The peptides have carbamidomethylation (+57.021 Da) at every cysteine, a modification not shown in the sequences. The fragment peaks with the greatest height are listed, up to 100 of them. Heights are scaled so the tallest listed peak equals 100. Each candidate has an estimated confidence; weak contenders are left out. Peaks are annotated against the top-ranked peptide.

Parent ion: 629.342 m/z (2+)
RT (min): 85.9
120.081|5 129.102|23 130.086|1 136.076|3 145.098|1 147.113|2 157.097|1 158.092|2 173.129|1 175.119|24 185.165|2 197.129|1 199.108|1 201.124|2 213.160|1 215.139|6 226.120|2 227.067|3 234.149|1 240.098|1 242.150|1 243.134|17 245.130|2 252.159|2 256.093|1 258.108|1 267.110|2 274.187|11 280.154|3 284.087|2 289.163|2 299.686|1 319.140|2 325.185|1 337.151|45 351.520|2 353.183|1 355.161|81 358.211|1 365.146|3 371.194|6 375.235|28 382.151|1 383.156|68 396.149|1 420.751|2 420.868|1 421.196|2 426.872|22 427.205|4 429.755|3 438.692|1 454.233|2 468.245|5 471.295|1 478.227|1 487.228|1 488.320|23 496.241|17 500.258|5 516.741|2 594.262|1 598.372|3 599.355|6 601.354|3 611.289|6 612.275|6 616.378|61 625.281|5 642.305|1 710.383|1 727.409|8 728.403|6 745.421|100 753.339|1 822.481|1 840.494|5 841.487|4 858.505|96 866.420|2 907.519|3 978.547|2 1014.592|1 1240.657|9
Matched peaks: [(175.12, "y1"), (274.19, "y2"), (375.24, "y3"), (488.32, "y4"), (616.38, "y5"), (745.42, "y6"), (858.51, "y7"), (429.76, "y7²⁺"), (1014.59, "y9"), (642.31, "b6"), (158.09, "y1-NH3"), (358.21, "y3-NH3"), (471.30, "y4-NH3"), (598.37, "y5-H2O"), (599.36, "y5-NH3"), (299.69, "y5-H2O²⁺"), (727.41, "y6-H2O"), (840.49, "y7-H2O"), (420.75, "y7-H2O²⁺"), (227.07, "b2-NH3"), (284.09, "b3-NH3"), (383.16, "b4-NH3"), (496.24, "b5-NH3"), (625.28, "b6-NH3"), (753.34, "b7-NH3"), (866.42, "b8-NH3"), (129.10, "int(GV-CO)"), (157.10, "int(GV)"), (173.13, "int(TV-CO)"), (185.17, "int(VL-CO)"), (197.13, "int(LT-H2O)"), (201.12, "int(TV)"), (213.16, "int(VL)"), (215.14, "int(LT)"), (240.10, "int(EQ-H2O)"), (242.15, "int(QL)"), (243.13, "int(LE)"), (258.11, "int(EQ)"), (353.18, "int(LEQ-H2O)"), (371.19, "int(LEQ)")]
Match: QDGVLEQLTVR
ID confidence: high
Molecular formula: C53H92N16O19
Calculated mass: 1256.6725 Da
Matched intensity: 68%
Backbone bonds with an ion: 8 of 10
Protein's organism: Dicentrarchus labrax
Specificity: one end was not made by the enzyme
Order not fixed by the main ion series: Q1-D2, G3-V4

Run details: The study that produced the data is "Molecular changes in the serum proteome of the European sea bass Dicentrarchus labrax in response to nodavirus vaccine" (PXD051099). The biological source of the sample is Dicentrarchus labrax. Digestion of the proteins employed trypsin. MS/MS acquired on Orbitrap Exploris 480.